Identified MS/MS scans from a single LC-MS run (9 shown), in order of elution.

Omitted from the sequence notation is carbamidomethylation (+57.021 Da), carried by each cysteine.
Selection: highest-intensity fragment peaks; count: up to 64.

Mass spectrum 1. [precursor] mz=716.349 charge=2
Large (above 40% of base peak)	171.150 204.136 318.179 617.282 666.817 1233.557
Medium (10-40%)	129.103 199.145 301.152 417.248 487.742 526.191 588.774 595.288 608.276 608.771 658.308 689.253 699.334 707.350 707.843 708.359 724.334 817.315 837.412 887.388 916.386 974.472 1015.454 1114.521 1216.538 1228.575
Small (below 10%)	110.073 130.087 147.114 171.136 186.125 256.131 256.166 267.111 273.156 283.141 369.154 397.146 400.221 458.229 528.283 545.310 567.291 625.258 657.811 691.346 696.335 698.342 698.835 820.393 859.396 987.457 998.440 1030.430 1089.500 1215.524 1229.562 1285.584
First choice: VVGSDHEYQVNGK
Confidence in the match: secure, 99%
Runners-up: none
PTMs: none
Explained intensity: 85%
Taxon: Homo sapiens
Stretches of unproven order: none
Annotation: 147.114 (y1 +K), 204.136 (y2 +G), 318.179 (y3 +N), 417.248 (y4 +V), 545.310 (y5 +Q), 837.412 (y7 +EY), 974.472 (y8 +H), 487.742 (y8 2+), 1089.500 (y9 +D), 588.774 (y10 2+ +S), 1233.557 (y11 +G), 617.282 (y11 2+), 666.817 (y12 2+ +V), 199.145 (b2 +VV), 256.166 (b3 +G), 458.229 (b5 +SD), 595.288 (b6 +H), 724.334 (b7 +E), 887.388 (b8 +Y), 1015.454 (b9 +Q), 1114.521 (b10 +V), 1228.575 (b11 +N), 1285.584 (b12 +G), 129.103 (y1-H2O), 130.087 (y1-NH3), 186.125 (y2-H2O), 301.152 (y3-NH3), 400.221 (y4-NH3), 528.283 (y5-NH3), 691.346 (y6-NH3), 820.393 (y7-NH3), 1216.538 (y11-NH3), 608.276 (y11-H2O 2+), 608.771 (y11-NH3 2+), 657.811 (y12-H2O 2+), 658.308 (y12-NH3 2+), 998.440 (b9-NH3), 171.150 (a2), 567.291 (a6), 696.335 (a7), 859.396 (a8), 987.457 (a9), 707.350 (prec-H2O 2+), 707.843 (prec-NH3 2+), 267.111 (int HE), 397.146 (int GSDH), 110.073 (imm. H)

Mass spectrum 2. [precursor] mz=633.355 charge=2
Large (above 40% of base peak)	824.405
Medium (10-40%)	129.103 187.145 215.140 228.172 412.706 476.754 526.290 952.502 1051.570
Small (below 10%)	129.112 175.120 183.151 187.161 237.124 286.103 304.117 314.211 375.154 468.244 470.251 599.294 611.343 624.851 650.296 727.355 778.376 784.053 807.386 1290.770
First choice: TIVKPQESAHR
Confidence in the match: secure, 99%
Runners-up: none
PTMs: none
Explained intensity: 85%
Taxon: Homo sapiens
Stretches of unproven order: T1-I2, S8-H10
Annotation: 175.120 (y1 +R), 470.251 (y4 +SAH), 599.294 (y5 +E), 727.355 (y6 +Q), 824.405 (y7 +P), 412.706 (y7 2+), 952.502 (y8 +K), 476.754 (y8 2+), 1051.570 (y9 +V), 526.290 (y9 2+), 215.140 (b2 +TI), 314.211 (b3 +V), 807.386 (y7-NH3), 468.244 (y8-NH3 2+), 187.145 (a2), 228.172 (int VK), 650.296 (int PQESAH)

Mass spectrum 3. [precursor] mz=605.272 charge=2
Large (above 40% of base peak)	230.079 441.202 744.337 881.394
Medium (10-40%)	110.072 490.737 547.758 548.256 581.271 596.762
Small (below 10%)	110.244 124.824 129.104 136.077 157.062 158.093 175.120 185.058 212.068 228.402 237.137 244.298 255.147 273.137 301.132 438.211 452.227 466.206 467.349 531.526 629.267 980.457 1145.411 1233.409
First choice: N(deam)NVHYENYR
Confidence in the match: probable, 90%
Runners-up: NN(deam)VHYENYR - outside chance, 5%
Positional isomers that this scan does not fully resolve.
PTMs: deamidation on N1
Explained intensity: 93%
Taxon: Homo sapiens
Stretches of unproven order: N7-Y8
Annotation for the leading candidate: 175.120 (y1 +R), 452.227 (y3 +NY), 581.271 (y4 +E), 744.337 (y5 +Y), 881.394 (y6 +H), 441.202 (y6 2+), 980.457 (y7 +V), 490.737 (y7 2+), 547.758 (y8 2+ +N), 230.079 (b2 +N(deam)N), 466.206 (b4 +VH), 629.267 (b5 +Y), 158.093 (y1-NH3), 212.068 (b2-H2O), 438.211 (a4), 596.762 (prec-NH3 2+), 237.137 (int VH), 273.137 (int HY-CO), 301.132 (int HY), 110.072 (imm. H), 136.077 (imm. Y), 548.256 (y8 2+ iso1)

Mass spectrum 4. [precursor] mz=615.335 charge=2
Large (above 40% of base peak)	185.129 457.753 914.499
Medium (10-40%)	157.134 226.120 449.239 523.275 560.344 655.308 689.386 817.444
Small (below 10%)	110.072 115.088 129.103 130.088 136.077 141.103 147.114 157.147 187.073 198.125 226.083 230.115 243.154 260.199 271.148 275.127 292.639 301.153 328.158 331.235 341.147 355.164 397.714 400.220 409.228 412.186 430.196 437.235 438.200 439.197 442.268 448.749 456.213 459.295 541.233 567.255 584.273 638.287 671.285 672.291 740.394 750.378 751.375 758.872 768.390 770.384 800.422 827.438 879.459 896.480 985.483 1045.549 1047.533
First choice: ALMPQETQALK
Confidence in the match: secure, 99%
Runners-up: none
PTMs: none
Explained intensity: 86%
Taxon: Homo sapiens
Stretches of unproven order: A1-L2
Annotation: 147.114 (y1 +K), 260.199 (y2 +L), 331.235 (y3 +A), 459.295 (y4 +Q), 560.344 (y5 +T), 689.386 (y6 +E), 817.444 (y7 +Q), 409.228 (y7 2+), 914.499 (y8 +P), 457.753 (y8 2+), 1045.549 (y9 +M), 523.275 (y9 2+), 185.129 (b2 +AL), 129.103 (y1-H2O), 130.088 (y1-NH3), 442.268 (y4-NH3), 800.422 (y7-NH3), 400.220 (y7-H2O 2+), 448.749 (y8-H2O 2+), 449.239 (y8-NH3 2+), 157.134 (a2), 198.125 (int PQ-CO), 226.120 (int PQ), 230.115 (int TQ), 301.153 (int TQA), 355.164 (int PQE), 430.196 (int ETQA), 456.213 (int PQET), 584.273 (int PQETQ), 655.308 (int PQETQA)

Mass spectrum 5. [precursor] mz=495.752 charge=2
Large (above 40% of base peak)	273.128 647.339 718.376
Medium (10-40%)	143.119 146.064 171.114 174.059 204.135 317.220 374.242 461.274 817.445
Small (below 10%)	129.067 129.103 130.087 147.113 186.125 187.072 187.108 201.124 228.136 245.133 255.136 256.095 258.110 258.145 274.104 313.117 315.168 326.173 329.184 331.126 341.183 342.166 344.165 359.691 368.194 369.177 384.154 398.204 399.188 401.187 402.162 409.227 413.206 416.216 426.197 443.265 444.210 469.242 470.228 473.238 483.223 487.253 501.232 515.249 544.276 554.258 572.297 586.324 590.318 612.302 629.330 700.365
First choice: (ac)-MVAGESGLGK
Confidence in the match: secure, 99%
Runners-up: none
PTMs: acetylation on the N-terminus
Explained intensity: 86%
Stretches of unproven order: none
Annotation: 147.113 (y1 +K), 204.135 (y2 +G), 317.220 (y3 +L), 374.242 (y4 +G), 461.274 (y5 +S), 590.318 (y6 +E), 647.339 (y7 +G), 718.376 (y8 +A), 359.691 (y8 2+), 817.445 (y9 +V), 409.227 (y9 2+), 174.059 (b1 +(ac)-M), 273.128 (b2 +V), 344.165 (b3 +A), 401.187 (b4 +G), 129.103 (y1-H2O), 130.087 (y1-NH3), 186.125 (y2-H2O), 187.108 (y2-NH3), 443.265 (y5-H2O), 629.330 (y7-H2O), 315.168 (y7-H2O 2+), 700.365 (y8-H2O), 146.064 (a1), 245.133 (a2), 129.067 (int AG), 143.119 (int VA-CO), 171.114 (int VA), 187.072 (int GE), 228.136 (int VAG), 256.095 (int GES-H2O), 258.110 (int AGE), 258.145 (int SGL), 274.104 (int GES), 331.126 (int GESG)

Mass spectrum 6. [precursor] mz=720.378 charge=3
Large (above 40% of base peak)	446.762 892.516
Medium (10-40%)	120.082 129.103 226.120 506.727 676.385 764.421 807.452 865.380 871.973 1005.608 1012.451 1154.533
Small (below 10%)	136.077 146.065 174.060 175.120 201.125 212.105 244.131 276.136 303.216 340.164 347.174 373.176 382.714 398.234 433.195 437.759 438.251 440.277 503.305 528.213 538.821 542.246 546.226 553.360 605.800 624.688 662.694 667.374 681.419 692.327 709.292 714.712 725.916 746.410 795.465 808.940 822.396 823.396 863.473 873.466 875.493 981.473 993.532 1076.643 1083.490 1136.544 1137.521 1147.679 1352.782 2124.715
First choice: (ac)-MDKEYVGFAALPNQLHRK
Confidence in the match: secure, 99%
Runners-up: none
PTMs: acetylation on the N-terminus
Explained intensity: 87%
Taxon: Homo sapiens
Stretches of unproven order: D2-K3, R17-K18
Annotation: 303.216 (y2 +RK), 440.277 (y3 +H), 553.360 (y4 +L), 681.419 (y5 +Q), 795.465 (y6 +N), 398.234 (y6 2+), 892.516 (y7 +P), 446.762 (y7 2+), 1005.608 (y8 +L), 503.305 (y8 2+), 1076.643 (y9 +A), 538.821 (y9 2+), 1147.679 (y10 +A), 676.385 (y12 2+ +GF), 725.916 (y13 2+ +V), 807.452 (y14 2+ +Y), 871.973 (y15 2+ +E), 993.532 (y17 2+ +DK), 662.694 (y17 3+), 174.060 (b1 +(ac)-M), 546.226 (b4 +DKE), 709.292 (b5 +Y), 865.380 (b7 +VG), 433.195 (b7 2+), 1012.451 (b8 +F), 506.727 (b8 2+), 1083.490 (b9 +A), 542.246 (b9 2+), 1154.533 (b10 +A), 129.103 (y1-H2O), 875.493 (y7-NH3), 438.251 (y7-NH3 2+), 863.473 (y15-NH3 2+), 528.213 (b4-H2O), 146.065 (a1), 714.712 (prec-NH3 3+), 212.105 (int PN), 244.131 (int DK), 276.136 (int GFA), 340.164 (int PNQ), 347.174 (int GFAA), 373.176 (int DKE), 746.410 (int PNQLHR), 120.082 (imm. F), 136.077 (imm. Y)

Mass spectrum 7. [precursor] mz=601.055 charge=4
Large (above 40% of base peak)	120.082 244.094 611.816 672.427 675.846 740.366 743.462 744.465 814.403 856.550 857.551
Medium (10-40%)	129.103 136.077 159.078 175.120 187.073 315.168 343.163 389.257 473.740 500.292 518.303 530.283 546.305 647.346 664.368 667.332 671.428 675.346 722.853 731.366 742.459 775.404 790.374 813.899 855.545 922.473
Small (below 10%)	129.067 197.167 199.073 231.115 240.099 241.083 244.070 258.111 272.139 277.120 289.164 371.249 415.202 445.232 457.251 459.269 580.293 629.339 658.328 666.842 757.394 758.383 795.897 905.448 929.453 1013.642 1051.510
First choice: KFIEEQFEQYLRDESGLNR
Confidence in the match: secure, 99%
Runners-up: none
PTMs: none
Explained intensity: 54%
Taxon: Homo sapiens
Stretches of unproven order: K1-I3, G16-L17
Annotation: 175.120 (y1 +R), 289.164 (y2 +N), 459.269 (y4 +GL), 546.305 (y5 +S), 675.346 (y6 +E), 790.374 (y7 +D), 473.740 (y8 2+ +R), 530.283 (y9 2+ +L), 611.816 (y10 2+ +Y), 675.846 (y11 2+ +Q), 740.366 (y12 2+ +E), 813.899 (y13 2+ +F), 389.257 (b3 +KFI), 518.303 (b4 +E), 647.346 (b5 +E), 775.404 (b6 +Q), 922.473 (b7 +F), 1051.510 (b8 +E), 272.139 (y2-NH3), 929.453 (y8-NH3), 666.842 (y11-H2O 2+), 667.332 (y11-NH3 2+), 731.366 (y12-H2O 2+), 371.249 (b3-H2O), 500.292 (b4-H2O), 629.339 (b5-H2O), 315.168 (b5-H2O 2+), 757.394 (b6-H2O), 758.383 (b6-NH3), 905.448 (b7-NH3), 240.099 (int EQ-H2O), 258.111 (int EQ), 277.120 (int FE), 120.082 (imm. F), 136.077 (imm. Y), 814.403 (y13 2+ iso1)

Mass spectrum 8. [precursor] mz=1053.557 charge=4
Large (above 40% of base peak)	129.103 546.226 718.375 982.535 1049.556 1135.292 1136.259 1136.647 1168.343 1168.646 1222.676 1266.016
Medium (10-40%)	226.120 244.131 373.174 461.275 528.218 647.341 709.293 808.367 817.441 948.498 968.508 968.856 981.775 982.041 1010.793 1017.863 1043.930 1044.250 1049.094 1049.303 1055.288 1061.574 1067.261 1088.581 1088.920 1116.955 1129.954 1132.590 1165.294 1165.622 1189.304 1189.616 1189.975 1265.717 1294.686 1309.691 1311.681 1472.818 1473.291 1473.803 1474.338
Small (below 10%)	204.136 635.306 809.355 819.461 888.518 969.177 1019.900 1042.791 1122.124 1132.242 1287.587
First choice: (ac)-MDKEYVGFAALPNQLHRKSVKKGFDFTLMVAGESGLGK
Confidence in the match: probable, 90%
Runners-up: none
PTMs: acetylation on the N-terminus
Explained intensity: 46%
Taxon: Homo sapiens
Stretches of unproven order: M1-E4, G7-F8, P12-D25, F26-T27, G32-E33, S34-L36, G37-K38
Annotation: 204.136 (y2 +GK), 461.275 (y5 +SGL), 647.341 (y7 +GE), 718.375 (y8 +A), 817.441 (y9 +V), 948.498 (y10 +M), 1061.574 (y11 +L), 1309.691 (y13 +FT), 1472.818 (y27 2+), 1019.900 (y28 3+ +L), 1067.261 (y30 3+ +AA), 1135.292 (y32 3+ +GF), 1222.676 (y34 3+ +YV), 546.226 (b4), 709.293 (b5 +Y), 808.367 (b6 +V), 1088.581 (b28 3+), 1165.294 (b30 3+ +MV), 129.103 (y1-H2O), 528.218 (b4-H2O), 1049.303 (prec-NH3 4+), 373.174 (int DKE), 1049.556 (prec-NH3 4+ iso1), 1088.920 (b28 3+ iso1), 1165.622 (b30 3+ iso1)

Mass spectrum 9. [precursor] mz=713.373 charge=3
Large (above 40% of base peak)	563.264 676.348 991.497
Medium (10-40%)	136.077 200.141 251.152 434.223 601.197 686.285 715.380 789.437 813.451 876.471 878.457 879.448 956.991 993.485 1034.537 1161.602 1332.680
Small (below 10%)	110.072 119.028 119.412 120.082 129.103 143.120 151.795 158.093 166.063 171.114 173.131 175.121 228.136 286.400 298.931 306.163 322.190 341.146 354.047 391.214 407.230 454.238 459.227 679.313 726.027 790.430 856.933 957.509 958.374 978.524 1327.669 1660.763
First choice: KAPVDFGYVGIDSILEQMR
Confidence in the match: secure, 99%
Runners-up: none
PTMs: none
Explained intensity: 61%
Taxon: Homo sapiens
Stretches of unproven order: K1-A2, P3-G7
Annotation: 175.121 (y1 +R), 306.163 (y2 +M), 434.223 (y3 +Q), 563.264 (y4 +E), 676.348 (y5 +L), 789.437 (y6 +I), 876.471 (y7 +S), 991.497 (y8 +D), 1161.602 (y10 +GI), 200.141 (b2 +KA), 715.380 (b7), 878.457 (b8 +Y), 1034.537 (b10 +VG), 158.093 (y1-NH3), 143.120 (int GI-CO), 171.114 (int GI), 459.227 (int PVDF), 679.313 (int PVDFGY), 120.082 (imm. F), 136.077 (imm. Y)

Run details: The sample originates from Homo sapiens. Peptide fragmentation: HCD.